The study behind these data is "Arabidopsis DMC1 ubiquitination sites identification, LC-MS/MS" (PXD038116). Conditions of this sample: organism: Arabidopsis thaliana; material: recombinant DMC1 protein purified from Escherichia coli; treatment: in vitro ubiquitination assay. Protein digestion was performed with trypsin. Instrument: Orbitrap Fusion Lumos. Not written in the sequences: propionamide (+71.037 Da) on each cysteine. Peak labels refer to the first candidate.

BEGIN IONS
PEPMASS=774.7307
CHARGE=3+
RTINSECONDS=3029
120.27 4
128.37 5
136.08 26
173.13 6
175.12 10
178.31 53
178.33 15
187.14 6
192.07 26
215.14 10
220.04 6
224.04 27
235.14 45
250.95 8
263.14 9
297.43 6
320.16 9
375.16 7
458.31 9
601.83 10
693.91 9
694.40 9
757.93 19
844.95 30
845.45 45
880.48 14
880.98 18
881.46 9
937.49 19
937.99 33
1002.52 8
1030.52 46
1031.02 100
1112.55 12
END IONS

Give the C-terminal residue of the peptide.
Arginine, symbol R.

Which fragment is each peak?
136.08 imm. Y, 175.12 y(1)+, 235.14 a(2)+, 263.14 b(2)+, 320.16 b(3)+, 458.31 y(4)+, 601.83 y(10)++, 693.91 y(12)++, 757.93 y(13)++, 844.95 y(14)++, 845.45 y(14)++ M+1, 880.48 y(15)++, 937.49 y(16)++, 937.99 y(16)++ M+1, 1030.52 y(18)++, 1031.02 y(18)++ M+1

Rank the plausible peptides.
VYGENACQALFQSRPEAIVR (confidence 99%)

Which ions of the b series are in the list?
b2 and b3.

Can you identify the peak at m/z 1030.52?
m/z 1030.52: y(18)++, the last 18 residues (GENACQALFQSRPEAIVR), charge 2+.